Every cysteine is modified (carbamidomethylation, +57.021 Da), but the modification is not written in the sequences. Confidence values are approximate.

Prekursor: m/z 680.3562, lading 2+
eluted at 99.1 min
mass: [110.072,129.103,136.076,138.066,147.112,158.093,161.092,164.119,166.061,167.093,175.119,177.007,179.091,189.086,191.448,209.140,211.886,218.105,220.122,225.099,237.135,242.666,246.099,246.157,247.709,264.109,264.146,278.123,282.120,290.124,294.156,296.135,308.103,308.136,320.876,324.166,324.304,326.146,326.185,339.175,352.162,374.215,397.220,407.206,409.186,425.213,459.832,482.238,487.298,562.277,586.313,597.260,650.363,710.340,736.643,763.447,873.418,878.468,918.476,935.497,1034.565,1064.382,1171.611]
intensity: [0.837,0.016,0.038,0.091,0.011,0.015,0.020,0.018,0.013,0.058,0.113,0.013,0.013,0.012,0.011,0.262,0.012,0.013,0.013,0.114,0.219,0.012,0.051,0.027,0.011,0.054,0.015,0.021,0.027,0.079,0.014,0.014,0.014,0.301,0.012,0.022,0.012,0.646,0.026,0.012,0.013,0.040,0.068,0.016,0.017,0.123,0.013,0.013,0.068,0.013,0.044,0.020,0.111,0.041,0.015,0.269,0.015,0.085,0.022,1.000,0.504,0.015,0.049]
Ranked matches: {"TSHVGDLYLQAR": "99%"}
Molecular formula: C59H94N18O19 | Calculated mass: 1358.6943 Da | Error: +2.6 ppm | Matched intensity: 89% | Cleavages seen: 10 of 11 | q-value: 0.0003 | Observed mass: 1358.698 Da
Assignments: 175.119: y1 | 246.157: y2 | 374.215: y3 | 487.298: y4 | 650.363: y5 | 763.447: y6 | 878.468: y7 | 935.497: y8 | 1034.565: y9 | 1171.611: y10 | 586.313: y10^2 | 189.086: b2 | 326.146: b3 | 425.213: b4 | 482.238: b5 | 597.260: b6 | 710.340: b7 | 873.418: b8 | 158.093: y1-NH3 | 918.476: y8-NH3 | 308.136: b3-H2O | 407.206: b4-H2O | 290.124: b6-H2O^2 | 161.092: a2 | 397.220: a4 | 209.140: internal-HV-CO | 225.099: internal-SH | 237.135: internal-HV | 294.156: internal-HVG | 324.166: internal-SHV | 409.186: internal-HVGD | 110.072: immonium H | 136.076: immonium Y

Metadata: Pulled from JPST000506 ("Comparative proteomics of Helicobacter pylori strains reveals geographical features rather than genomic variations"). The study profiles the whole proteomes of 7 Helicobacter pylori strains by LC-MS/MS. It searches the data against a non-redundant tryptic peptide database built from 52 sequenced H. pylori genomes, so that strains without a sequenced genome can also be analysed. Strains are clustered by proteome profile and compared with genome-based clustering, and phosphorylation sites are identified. Recorded for this sample: organism: Helicobacter pylori. Protease used: trypsin.